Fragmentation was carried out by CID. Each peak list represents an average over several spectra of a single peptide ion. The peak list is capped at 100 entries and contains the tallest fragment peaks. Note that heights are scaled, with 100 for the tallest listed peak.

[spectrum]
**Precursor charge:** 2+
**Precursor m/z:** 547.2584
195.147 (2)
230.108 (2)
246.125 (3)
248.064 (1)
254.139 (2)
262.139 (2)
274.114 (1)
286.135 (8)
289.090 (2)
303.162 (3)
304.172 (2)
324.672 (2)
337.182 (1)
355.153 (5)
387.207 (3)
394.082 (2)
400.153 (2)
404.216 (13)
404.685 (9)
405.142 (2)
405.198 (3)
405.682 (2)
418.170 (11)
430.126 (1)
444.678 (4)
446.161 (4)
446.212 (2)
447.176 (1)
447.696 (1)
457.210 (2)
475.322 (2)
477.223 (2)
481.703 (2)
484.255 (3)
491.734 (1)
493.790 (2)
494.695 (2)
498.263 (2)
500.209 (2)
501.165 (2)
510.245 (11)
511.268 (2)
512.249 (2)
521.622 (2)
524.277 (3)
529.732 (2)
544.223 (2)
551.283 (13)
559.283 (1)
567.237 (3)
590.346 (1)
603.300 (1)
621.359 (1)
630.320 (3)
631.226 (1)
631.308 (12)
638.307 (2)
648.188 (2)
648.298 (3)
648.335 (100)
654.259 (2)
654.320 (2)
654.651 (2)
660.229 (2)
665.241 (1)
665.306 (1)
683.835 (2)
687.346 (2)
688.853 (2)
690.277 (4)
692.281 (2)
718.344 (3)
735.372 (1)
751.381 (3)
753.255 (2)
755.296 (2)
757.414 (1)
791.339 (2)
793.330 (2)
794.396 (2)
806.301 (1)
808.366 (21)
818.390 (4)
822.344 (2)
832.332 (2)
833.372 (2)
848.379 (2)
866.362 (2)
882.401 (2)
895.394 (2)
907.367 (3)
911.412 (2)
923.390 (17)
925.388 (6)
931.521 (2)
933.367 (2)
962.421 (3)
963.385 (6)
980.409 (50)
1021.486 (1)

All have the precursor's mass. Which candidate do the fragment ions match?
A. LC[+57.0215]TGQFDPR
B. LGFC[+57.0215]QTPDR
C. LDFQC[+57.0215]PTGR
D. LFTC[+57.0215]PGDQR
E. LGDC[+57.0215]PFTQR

(E)
Number of matched b and y ions: 4 for A, 3 for B, 2 for C, 3 for D and 11 for E.

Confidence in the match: firm
Ion assignments: 230.11 internal-TQ | 286.14 b3 | 324.67 y5^2 | 404.22 y3 | 404.69 y6^2 | 418.17 a4 | 430.13 internal-GDC[+57.0215]P | 446.16 b4 | 481.70 y8-H2O^2 | 551.28 y4 | 630.32 y5-H2O | 631.31 y5-NH3 | 648.34 y5 | 690.28 b6 | 808.37 y6 | 923.39 y7 | 963.39 y8-NH3 | 980.41 y8